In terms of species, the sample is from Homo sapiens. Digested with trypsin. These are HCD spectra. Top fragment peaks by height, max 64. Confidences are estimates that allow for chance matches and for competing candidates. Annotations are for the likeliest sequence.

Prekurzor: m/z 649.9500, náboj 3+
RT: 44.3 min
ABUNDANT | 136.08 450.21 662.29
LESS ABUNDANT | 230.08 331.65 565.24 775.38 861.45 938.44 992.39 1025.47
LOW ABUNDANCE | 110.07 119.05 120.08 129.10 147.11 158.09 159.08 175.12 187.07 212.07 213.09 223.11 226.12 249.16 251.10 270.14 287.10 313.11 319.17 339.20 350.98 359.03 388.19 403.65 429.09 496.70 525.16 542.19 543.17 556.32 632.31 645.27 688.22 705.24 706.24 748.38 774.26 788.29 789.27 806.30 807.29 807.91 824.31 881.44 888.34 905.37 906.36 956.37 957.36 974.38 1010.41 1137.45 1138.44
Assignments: 136.08 imm. Y, 158.09 y1-NH3, 159.08 internal-GT, 175.12 y1, 212.07 b2-H2O, 213.09 internal-PD, 223.11 internal-SY-CO, 230.08 b2, 251.10 internal-SY, 287.10 b3, 319.17 y3, 331.65 y6++, 388.19 y7++, 450.21 y4, 542.19 b6-H2O, 543.17 b6-NH3, 565.24 y5, 645.27 y6-NH3, 662.29 y6, 705.24 b7-H2O, 706.24 b7-NH3, 775.38 y7, 806.30 b8-H2O, 824.31 b8, 905.37 b9-H2O, 938.44 y8, 992.39 b10-H2O, 1025.47 y9
Peptide candidates:
1. DNGDGTYTVSYLPDMSGR: very strong
Mods: none | Chemical formula: C81H122N22O32S | Theoretical neutral mass: 1946.8316 Da | Matched intensity: 78% | From protein: Filamin-C (FLNC, Q14315) | Protein positions: 1592-1609 | Taxon: Homo sapiens | Measured neutral mass: 1946.828 Da | Stretches of unproven order: D1-N2, D4-T8, S16-G17